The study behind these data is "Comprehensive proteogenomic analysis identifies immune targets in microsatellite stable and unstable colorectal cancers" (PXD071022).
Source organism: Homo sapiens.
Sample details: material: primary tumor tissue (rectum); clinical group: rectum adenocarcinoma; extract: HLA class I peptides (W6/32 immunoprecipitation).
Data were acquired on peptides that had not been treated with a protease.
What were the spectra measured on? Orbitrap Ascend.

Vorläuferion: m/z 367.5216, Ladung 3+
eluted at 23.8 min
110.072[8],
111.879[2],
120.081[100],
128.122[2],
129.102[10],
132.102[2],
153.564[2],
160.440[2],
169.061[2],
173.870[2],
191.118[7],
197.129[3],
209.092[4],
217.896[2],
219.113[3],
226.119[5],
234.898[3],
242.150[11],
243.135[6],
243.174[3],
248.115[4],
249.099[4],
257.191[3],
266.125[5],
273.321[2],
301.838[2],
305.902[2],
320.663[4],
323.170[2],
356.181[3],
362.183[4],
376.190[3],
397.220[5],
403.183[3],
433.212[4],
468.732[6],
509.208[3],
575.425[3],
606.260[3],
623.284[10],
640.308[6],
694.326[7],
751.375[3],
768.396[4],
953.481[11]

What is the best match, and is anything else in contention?
FANKDQHQL, probability 99%

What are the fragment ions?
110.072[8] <immonium H>,
111.879[2] <?>,
120.081[100] <immonium F>,
128.122[2] <?>,
129.102[10] <?>,
132.102[2] <y1>,
153.564[2] <?>,
160.440[2] <?>,
169.061[2] <?>,
173.870[2] <?>,
191.118[7] <a2>,
197.129[3] <?>,
209.092[4] <?>,
217.896[2] <?>,
219.113[3] <b2>,
226.119[5] <?>,
234.898[3] <?>,
242.150[11] <y2-H2O>,
243.135[6] <y2-NH3>,
243.174[3] <?>,
248.115[4] <?>,
249.099[4] <?>,
257.191[3] <?>,
266.125[5] <QH internal>,
273.321[2] <?>,
301.838[2] <?>,
305.902[2] <?>,
320.663[4] <?>,
323.170[2] <?>,
356.181[3] <?>,
362.183[4] <?>,
376.190[3] <y6-NH3 2+>,
397.220[5] <y3>,
403.183[3] <?>,
433.212[4] <y7-NH3 2+>,
468.732[6] <y8-NH3 2+>,
509.208[3] <DQHQ internal>,
575.425[3] <?>,
606.260[3] <?>,
623.284[10] <y5-NH3>,
640.308[6] <y5>,
694.326[7] <?>,
751.375[3] <y6-NH3>,
768.396[4] <y6>,
953.481[11] <y8>

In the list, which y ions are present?
y1, y3, y5, y6 and y8.

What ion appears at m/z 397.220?
m/z 397.220 corresponds to y3, i.e. the last 3 residues (HQL), charge 1+.

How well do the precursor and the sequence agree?
Computed m/z 367.5210, giving +1.7 ppm error.

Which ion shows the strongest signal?
The peak at m/z 120.081 is immonium F: the immonium ion of phenylalanine.